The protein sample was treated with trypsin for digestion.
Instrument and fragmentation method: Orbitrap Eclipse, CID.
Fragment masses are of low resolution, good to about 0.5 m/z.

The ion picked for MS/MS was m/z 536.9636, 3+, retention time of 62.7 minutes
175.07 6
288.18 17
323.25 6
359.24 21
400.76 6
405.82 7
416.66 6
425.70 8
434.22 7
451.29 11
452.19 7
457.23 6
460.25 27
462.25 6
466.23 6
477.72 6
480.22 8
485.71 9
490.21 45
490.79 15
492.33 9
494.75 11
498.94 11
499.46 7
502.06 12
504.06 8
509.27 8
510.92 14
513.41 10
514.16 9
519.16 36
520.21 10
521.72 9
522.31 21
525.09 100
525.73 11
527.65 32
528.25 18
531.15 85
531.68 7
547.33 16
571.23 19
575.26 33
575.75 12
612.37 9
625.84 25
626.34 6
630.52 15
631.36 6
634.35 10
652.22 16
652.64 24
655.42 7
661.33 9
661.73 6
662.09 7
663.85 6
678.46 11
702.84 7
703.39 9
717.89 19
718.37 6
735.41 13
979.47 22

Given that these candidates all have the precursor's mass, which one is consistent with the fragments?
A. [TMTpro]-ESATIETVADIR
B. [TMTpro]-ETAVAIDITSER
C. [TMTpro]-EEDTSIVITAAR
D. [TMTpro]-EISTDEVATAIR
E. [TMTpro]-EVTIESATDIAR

[TMTpro]-EISTDEVATAIR (D). Series b and y, matched ions: 5 for A, 4 for B, 7 for C, 12 for D and 7 for E.

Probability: 99%
Identified fragments: 175.07 (y1 +R) | 288.18 (y2 +I) | 359.24 (y3 +A) | 460.25 (y4 +T) | 630.52 (y6 +VA) | 434.22 (b1 +[TMTpro]-E) | 547.33 (b2 +I) | 634.35 (b3 +S) | 735.41 (b4 +T) | 979.47 (b6 +DE) | 490.21 (b6++) | 575.26 (b8++ +VA) | 625.84 (b9++ +T) | 661.33 (b10++ +A) | 717.89 (b11++ +I) | 612.37 (y6-H2O) | 631.36 (y6 isotope)